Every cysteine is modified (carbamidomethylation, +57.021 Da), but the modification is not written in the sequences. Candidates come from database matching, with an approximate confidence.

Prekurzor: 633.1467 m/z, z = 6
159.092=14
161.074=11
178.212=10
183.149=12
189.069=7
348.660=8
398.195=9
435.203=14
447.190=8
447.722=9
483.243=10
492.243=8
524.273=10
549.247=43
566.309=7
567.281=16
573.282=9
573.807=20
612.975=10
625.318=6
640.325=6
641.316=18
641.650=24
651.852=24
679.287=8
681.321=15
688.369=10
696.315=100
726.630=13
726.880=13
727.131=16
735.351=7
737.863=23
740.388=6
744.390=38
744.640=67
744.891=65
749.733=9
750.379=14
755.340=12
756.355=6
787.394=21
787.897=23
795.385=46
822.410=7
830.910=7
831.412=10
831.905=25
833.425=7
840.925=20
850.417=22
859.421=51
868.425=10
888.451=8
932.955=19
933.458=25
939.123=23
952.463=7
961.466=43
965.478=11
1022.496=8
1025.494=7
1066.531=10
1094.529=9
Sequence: ITCHKPDVSHGEIVSGFGPIYNYKDAIVFNCQK 99%
PTMs: only the fixed ones | Calculated monoisotopic mass: 3792.8392 Da | Precursor mass error: -0.7 ppm | Explained intensity: 57% | Backbone bonds with an ion: 17 of 32 | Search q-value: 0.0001 | Neutral mass: 3792.837 Da | Order not fixed by the main ion series: I1-K5, P6-E12, N22-K24, A26-I27, C31-K33
Fragment assignments: [(348.660, "y5^2"), (398.195, "y6^2"), (435.203, "y3"), (492.243, "b13^3"), (549.247, "y4"), (573.282, "b16^3"), (640.325, "b5"), (641.316, "b18^3"), (641.650, "b18^3 isotope"), (679.287, "y5-NH3"), (681.321, "b12^2"), (696.315, "y5"), (737.863, "b13^2"), (750.379, "y12^2"), (787.394, "b14^2"), (787.897, "b14^2 isotope"), (795.385, "y6"), (830.910, "b15^2"), (831.412, "b15^2 isotope"), (831.905, "y13^2"), (850.417, "b16-H2O^2"), (859.421, "b16^2"), (888.451, "y14^2"), (932.955, "b17^2"), (933.458, "b8-H2O"), (939.123, "b25^3"), (952.463, "b18-H2O^2"), (961.466, "b18^2"), (965.478, "y16^2"), (1066.531, "b20^2"), (1094.529, "y9")]

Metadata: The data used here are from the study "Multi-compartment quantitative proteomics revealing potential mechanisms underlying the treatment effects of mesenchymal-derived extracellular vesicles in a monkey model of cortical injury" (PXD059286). Sample organism: Macaca mulatta. Recorded for this sample: material: depleted plasma; health: cortical injury of primary motor cortex; time: 14 days after injury (before second infusion). Digestion protease: trypsin. Peptides were fragmented with HCD and the spectra were recorded on Orbitrap Fusion Lumos.